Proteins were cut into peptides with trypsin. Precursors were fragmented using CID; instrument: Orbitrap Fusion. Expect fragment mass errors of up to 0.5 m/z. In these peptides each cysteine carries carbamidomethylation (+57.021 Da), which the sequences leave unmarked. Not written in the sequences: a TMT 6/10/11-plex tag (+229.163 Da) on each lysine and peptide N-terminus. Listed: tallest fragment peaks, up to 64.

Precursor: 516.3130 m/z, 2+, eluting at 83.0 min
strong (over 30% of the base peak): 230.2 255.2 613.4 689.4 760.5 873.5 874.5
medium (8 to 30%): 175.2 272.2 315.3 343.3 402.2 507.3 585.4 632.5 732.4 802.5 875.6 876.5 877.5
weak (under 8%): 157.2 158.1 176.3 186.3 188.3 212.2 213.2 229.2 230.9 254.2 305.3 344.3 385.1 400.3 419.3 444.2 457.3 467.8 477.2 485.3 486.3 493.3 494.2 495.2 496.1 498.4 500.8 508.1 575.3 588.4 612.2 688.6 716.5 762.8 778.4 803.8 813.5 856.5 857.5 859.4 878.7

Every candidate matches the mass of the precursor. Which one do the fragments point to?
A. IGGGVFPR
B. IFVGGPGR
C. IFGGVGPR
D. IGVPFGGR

A
Matched b and y ions by option: 12 for A, 4 for B, 7 for C and 6 for D.

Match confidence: high
Assignments: [(175.2, "y1"), (272.2, "y2"), (419.3, "y3"), (575.3, "y5"), (632.5, "y6"), (689.4, "y7"), (343.3, "b1"), (400.3, "b2"), (457.3, "b3"), (613.4, "b5"), (760.5, "b6"), (857.5, "b7"), (158.1, "y1-NH3"), (255.2, "y2-NH3"), (402.2, "y3-NH3"), (315.3, "a1"), (486.3, "a4"), (507.3, "parent-H2O++")]